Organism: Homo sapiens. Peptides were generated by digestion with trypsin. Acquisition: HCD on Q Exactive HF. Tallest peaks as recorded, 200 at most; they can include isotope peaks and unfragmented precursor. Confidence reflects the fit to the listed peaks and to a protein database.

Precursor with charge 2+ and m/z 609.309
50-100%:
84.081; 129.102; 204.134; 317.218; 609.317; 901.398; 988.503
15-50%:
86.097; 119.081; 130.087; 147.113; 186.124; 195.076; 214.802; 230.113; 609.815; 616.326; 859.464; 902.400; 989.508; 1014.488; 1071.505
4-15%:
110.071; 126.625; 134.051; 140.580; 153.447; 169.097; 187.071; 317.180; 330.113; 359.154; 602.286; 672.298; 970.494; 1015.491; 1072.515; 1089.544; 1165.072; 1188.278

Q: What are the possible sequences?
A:
#1 TQESRPSDLGK, 99%

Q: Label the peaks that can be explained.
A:
- 147.11: y(1)
- 204.13: y(2)
- 317.22: y(3)
- 616.33: y(6)
- 859.46: y(8)
- 988.50: y(9)
- 230.11: b(2)
- 359.15: b(3)
- 602.29: b(5)
- 901.40: b(8)
- 1014.49: b(9)
- 1071.51: b(10)
- 129.10: y(1)-H2O
- 130.09: y(1)-NH3
- 186.12: y(2)-H2O
- 970.49: y(9)-H2O
- 84.08: imm. K-NH3
- 86.10: imm. L/I
- 902.40: b(8) iso1
- 989.51: y(9) iso1
- 1015.49: b(9) iso1
- 1072.52: b(10) iso1